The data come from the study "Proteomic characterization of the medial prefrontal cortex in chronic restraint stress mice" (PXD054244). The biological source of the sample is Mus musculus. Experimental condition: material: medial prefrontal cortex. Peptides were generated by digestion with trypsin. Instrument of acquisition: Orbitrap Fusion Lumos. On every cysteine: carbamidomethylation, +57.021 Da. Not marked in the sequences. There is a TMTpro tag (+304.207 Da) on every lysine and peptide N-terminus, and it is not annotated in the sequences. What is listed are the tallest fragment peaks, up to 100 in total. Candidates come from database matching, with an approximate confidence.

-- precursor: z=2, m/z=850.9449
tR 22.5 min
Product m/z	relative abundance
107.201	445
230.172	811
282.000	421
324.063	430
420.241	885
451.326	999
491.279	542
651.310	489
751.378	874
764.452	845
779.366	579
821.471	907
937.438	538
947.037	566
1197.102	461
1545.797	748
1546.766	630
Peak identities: 451.326 -> y(1); 764.452 -> y(4); 821.471 -> y(5); 420.241 -> b(1); 491.279 -> b(2); 651.310 -> b(3); 779.366 -> b(5); 937.438 -> b(7); 751.378 -> a(5)
Putative peptide: DACGATGPTDK, 0.99
PTMs: only the fixed ones | Molecular formula: C58[13C]14H119N15[15N]4O25S | Monoisotopic mass: 1699.8696 Da | Precursor mass error: +3.3 ppm | Explained intensity: 60% | Bonds covered: 7 of 10 | Protein match: PRKCA-binding protein (Pick1, Q62083) | Location: 399-409 | Measured neutral mass: 1699.875 Da